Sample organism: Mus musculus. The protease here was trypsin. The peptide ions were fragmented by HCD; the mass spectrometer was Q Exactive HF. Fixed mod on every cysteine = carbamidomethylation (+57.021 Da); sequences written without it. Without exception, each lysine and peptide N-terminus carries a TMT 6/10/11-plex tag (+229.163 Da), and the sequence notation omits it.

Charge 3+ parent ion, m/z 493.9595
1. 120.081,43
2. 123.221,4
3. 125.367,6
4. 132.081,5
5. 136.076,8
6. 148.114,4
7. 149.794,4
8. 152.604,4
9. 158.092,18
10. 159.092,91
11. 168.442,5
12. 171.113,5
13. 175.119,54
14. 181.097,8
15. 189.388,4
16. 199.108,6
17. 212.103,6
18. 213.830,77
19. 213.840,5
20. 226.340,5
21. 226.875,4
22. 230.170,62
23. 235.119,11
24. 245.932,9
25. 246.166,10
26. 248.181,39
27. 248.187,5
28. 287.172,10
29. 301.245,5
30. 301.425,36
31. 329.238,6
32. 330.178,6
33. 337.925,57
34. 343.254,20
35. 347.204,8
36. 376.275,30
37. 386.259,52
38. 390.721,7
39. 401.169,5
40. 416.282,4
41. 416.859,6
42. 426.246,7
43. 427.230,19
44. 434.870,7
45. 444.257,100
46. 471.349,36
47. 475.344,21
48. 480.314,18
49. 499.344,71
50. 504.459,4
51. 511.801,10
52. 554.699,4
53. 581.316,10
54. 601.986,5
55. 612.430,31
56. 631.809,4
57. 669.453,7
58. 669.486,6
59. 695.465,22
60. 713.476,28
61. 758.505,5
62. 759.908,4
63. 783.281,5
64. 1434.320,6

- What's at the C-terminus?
  Arginine, written R.

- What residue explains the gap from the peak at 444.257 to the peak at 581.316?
  Spacing 137.059 -> histidine (H), residue mass 137.059.

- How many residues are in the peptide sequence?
  Length: 11 residues.

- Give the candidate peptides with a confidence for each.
  VGIITWHPTAR (prob. 99%)

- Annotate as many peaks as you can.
  - 158.092: y1-NH3+
- 159.092: immonium W
- 171.113: GI internal
- 175.119: y1+
- 181.097: PT-H2O internal
- 199.108: PT internal
- 230.170: cleaved tag
- 235.119: HP internal
- 301.245: a1+
- 329.238: b1+
- 330.178: y3-NH3+
- 347.204: y3+
- 386.259: b2+
- 426.246: y4-H2O+
- 427.230: y4-NH3+
- 444.257: y4+
- 471.349: a3+
- 499.344: b3+
- 581.316: y5+
- 612.430: b4+
- 695.465: b5-H2O+
- 713.476: b5+

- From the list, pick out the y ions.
  y1, y3, y4 and y5.

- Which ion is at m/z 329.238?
  Peak at m/z 329.238, assigned b1+: the first residue (V), charge 1+.